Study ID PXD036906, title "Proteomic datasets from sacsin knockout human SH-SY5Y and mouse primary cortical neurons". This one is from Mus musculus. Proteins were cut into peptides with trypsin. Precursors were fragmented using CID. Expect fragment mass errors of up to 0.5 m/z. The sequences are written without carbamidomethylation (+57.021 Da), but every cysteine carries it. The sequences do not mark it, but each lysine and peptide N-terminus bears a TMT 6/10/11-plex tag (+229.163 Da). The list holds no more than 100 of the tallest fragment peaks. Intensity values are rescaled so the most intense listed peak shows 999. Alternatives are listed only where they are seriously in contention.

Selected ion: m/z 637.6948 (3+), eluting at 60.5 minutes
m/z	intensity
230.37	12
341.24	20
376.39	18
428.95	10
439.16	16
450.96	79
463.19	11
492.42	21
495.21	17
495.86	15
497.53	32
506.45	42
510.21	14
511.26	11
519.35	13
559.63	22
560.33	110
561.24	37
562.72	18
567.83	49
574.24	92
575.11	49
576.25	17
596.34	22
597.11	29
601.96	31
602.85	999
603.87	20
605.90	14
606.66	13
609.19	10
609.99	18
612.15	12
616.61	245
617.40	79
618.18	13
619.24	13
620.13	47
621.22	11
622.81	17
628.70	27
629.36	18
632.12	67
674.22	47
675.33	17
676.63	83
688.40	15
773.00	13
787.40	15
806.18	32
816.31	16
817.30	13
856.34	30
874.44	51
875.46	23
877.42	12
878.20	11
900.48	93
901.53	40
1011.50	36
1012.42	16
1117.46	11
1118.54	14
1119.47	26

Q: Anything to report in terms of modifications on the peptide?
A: No.

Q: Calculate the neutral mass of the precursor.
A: 1910.063 Da; that is (m/z − 1.00728) times 3.

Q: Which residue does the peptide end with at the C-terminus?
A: Lysine (K)

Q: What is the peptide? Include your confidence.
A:
1) APIYISHPENPSK [99%]

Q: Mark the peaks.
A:
ion	m/z
y(6)^2	450.96
b(7)^2	506.45
y(3)	560.33
y(3) 13C	561.24
b(10)^2	676.63
b(6)	874.44
b(6) 13C	875.46
y(6)	900.48
y(6) 13C	901.53
b(7)	1011.50
b(7) 13C	1012.42

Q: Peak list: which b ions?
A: b6, b7 and b10.

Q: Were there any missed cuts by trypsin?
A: None.

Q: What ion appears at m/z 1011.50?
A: The peak at m/z 1011.50 belongs to b(7), i.e. the first 7 residues (APIYISH), charge 1+.